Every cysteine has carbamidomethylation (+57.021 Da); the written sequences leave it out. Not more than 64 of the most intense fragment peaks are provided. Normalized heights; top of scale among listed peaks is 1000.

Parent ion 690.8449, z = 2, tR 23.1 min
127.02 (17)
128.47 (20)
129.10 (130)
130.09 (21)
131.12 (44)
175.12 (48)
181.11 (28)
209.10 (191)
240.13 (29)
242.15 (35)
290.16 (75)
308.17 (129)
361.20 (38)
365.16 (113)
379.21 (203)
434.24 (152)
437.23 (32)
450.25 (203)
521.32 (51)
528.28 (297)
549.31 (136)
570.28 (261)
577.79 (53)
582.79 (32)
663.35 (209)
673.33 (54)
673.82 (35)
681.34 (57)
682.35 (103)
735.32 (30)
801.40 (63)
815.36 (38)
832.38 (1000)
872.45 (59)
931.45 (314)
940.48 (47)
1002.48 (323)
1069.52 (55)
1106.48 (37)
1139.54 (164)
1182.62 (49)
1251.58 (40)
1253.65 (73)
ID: LQHAVPADDGTTR
ID confidence: 0.99
Not ruled out: none
Calculated mass: 1379.6793 Da
Backbone bonds with an ion: 6 of 12
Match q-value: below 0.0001
Residues whose order the peaks leave open: L1-Q2, P6-D9, G10-T12
Annotated peaks: 175.12 y1, 181.11 int(HA-CO), 209.10 int(HA), 242.15 b2, 308.17 int(HAV), 361.20 b3-H2O, 379.21 b3, 434.24 y4, 450.25 b4, 521.32 a5, 549.31 b5, 570.28 y11++, 815.36 y8-NH3, 832.38 y8, 931.45 y9, 1002.48 y10, 1139.54 y11

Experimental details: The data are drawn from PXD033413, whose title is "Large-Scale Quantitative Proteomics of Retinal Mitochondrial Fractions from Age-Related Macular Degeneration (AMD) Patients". The sample analysed here came from Homo sapiens. Sample conditions: material: retinal pigment epithelium, organelle-enriched fraction; clinical group: early AMD (Minnesota Grading System stage 2). Enzymatic digestion was performed using trypsin. The measurements were made on Orbitrap Fusion Lumos.